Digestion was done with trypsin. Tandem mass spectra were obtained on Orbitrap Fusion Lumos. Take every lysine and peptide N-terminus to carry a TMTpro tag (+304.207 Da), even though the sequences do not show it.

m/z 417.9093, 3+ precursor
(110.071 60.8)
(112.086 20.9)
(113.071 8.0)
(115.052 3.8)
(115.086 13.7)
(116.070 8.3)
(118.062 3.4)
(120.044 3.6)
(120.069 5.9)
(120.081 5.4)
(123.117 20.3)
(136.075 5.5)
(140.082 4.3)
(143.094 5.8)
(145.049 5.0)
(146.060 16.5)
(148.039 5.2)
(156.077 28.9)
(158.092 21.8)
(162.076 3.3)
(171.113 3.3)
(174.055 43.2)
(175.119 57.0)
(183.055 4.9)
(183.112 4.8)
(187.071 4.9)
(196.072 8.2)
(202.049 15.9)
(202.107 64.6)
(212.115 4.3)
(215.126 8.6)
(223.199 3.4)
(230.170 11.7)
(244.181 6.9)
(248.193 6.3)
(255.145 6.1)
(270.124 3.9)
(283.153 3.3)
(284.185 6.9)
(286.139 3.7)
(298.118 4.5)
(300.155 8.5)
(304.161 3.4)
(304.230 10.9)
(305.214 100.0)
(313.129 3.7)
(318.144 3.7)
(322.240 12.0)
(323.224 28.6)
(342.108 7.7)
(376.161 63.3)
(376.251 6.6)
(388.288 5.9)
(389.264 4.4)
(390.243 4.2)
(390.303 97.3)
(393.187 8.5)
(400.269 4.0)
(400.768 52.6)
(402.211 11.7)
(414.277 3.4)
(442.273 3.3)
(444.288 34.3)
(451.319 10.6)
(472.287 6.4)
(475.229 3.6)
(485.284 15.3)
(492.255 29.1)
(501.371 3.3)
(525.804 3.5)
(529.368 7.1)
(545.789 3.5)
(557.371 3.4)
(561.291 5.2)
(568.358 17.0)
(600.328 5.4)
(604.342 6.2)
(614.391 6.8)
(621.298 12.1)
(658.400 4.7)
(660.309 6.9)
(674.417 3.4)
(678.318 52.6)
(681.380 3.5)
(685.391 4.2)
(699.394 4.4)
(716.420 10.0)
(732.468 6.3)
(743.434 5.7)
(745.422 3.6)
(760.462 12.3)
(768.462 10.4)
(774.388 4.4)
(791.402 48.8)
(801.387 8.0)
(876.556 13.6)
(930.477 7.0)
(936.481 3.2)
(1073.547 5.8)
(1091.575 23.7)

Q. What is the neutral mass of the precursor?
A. Computed: 1250.706 Da. Method: (m/z − 1.00728) × 3.

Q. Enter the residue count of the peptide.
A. 7 residues long.

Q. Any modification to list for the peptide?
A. Yes. Modification entry: dioxidation on W6.

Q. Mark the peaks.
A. immonium R-NH3 = 112.086, y1-NH3 = 158.092, y1 = 175.119, GEV internal = 286.139, LGE internal = 300.155, intact tag = 305.214, y2-NH3 = 376.161, y2 = 393.187, y3-NH3 = 475.229, y3 = 492.255, b2-NH3 = 557.371, b3-NH3 = 614.391, y4 = 621.298, y5-H2O = 660.309, y5 = 678.318, a4 = 732.468, b4-NH3 = 743.434, b4 = 760.462, y6 = 791.402

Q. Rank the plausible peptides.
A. RLGEVW[+31.9898]R [0.90]

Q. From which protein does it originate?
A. Nestin (Nes, Q6P5H2), residues 182 to 188.

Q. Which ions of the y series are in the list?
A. y1, y2, y3, y4, y5 and y6.

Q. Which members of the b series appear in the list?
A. b4.

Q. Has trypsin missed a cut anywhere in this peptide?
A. Missed cleavage count: 1; located after R1.